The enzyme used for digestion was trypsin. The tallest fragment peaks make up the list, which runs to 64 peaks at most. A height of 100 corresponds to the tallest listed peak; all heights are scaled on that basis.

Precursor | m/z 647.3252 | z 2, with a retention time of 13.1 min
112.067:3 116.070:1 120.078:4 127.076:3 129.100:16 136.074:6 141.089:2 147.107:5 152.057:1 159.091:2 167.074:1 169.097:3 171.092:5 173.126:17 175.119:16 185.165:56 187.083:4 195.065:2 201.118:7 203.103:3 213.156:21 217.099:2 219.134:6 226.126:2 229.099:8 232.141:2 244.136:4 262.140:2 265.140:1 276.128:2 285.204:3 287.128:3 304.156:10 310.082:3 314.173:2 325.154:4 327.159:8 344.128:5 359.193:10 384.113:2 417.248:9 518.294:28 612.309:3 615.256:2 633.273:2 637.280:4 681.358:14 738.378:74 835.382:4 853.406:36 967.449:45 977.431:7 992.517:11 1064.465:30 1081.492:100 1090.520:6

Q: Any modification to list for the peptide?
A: No, none.

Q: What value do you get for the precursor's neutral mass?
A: Neutral mass: 1292.636 Da; formula: (m/z − 1.00728) × 2.

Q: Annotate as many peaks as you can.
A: 136.074 Imm-Y, 175.119 y1, 185.165 a2, 417.248 y3, 518.294 y4, 681.358 y5, 738.378 y6, 853.406 y7, 967.449 y8, 1064.465 y9-NH3, 1081.492 y9

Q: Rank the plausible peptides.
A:
* VLNNDGYTIER | secure, 99%

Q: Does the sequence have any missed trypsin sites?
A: The peptide contains none.